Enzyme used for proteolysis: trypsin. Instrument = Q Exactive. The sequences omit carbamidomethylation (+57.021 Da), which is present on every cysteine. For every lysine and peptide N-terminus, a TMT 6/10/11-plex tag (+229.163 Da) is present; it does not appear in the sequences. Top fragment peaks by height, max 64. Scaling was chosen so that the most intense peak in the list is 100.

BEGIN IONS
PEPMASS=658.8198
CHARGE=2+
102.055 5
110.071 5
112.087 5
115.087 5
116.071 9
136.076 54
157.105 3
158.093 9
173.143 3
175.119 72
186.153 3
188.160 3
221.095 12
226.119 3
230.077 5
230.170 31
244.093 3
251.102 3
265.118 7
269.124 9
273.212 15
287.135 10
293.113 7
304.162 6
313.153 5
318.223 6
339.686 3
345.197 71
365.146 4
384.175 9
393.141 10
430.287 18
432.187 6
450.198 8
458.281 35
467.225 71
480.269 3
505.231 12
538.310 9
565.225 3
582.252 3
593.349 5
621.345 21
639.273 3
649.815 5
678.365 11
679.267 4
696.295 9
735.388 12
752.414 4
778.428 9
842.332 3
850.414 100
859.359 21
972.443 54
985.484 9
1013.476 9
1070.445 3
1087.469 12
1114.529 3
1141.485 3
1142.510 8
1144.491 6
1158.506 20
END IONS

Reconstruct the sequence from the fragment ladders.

Precursor record: m/z 658.8198 | charge 2+ | neutral mass 1315.625 Da.

Reading the y ions from the C-terminus, with water plus a proton (19.018) as the start:
y1 175.119: +156.101 = R
y2 304.162: +129.043 = E
y3 467.225: +163.063 = Y
y4 582.252: +115.027 = D
y5 639.273: +57.021 = G
y6 696.295: +57.022 = G
y7 859.359: +163.064 = Y
y8 972.443: +113.084 = L/I
Difference between MH+ and the last y ion: 344.19 = D with the terminal +229.16

b-ion series, N-terminus onward, starting at 1.007 (a proton):
b1 345.197: +344.190 = D with the terminal +229.16
b2 458.281: +113.084 = L/I
b3 621.345: +163.064 = Y
b4 678.365: +57.020 = G
b5 735.388: +57.023 = G
b6 850.414: +115.026 = D
b7 1013.476: +163.062 = Y
Last b ion to MH+ minus water: 285.15 = a gap (could be E + R, or V + W, in either order)

The match is the peptide DIYGGDYER. Its calculated mass is 1315.625 Da. These steps cannot tell L from I.

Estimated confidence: confident
Assigned peaks:
| m/z | ion |
|---|---|
| 102.055 | imm. E |
| 112.087 | imm. R-NH3 |
| 136.076 | imm. Y |
| 158.093 | y1-NH3+ |
| 175.119 | y1+ |
| 230.077 | internal-GGD |
| 230.170 | cleaved tag |
| 265.118 | internal-YE-CO |
| 287.135 | y2-NH3+ |
| 293.113 | internal-YE |
| 304.162 | y2+ |
| 345.197 | b1+ |
| 393.141 | internal-YGGD |
| 430.287 | a2+ |
| 450.198 | y3-NH3+ |
| 458.281 | b2+ |
| 467.225 | y3+ |
| 565.225 | y4-NH3+ |
| 582.252 | y4+ |
| 593.349 | a3+ |
| 621.345 | b3+ |
| 639.273 | y5+ |
| 649.815 | prec-H2O++ |
| 678.365 | b4+ |
| 679.267 | y6-NH3+ |
| 696.295 | y6+ |
| 735.388 | b5+ |
| 842.332 | y7-NH3+ |
| 850.414 | b6+ |
| 859.359 | y7+ |
| 972.443 | y8+ |
| 985.484 | a7+ |
| 1013.476 | b7+ |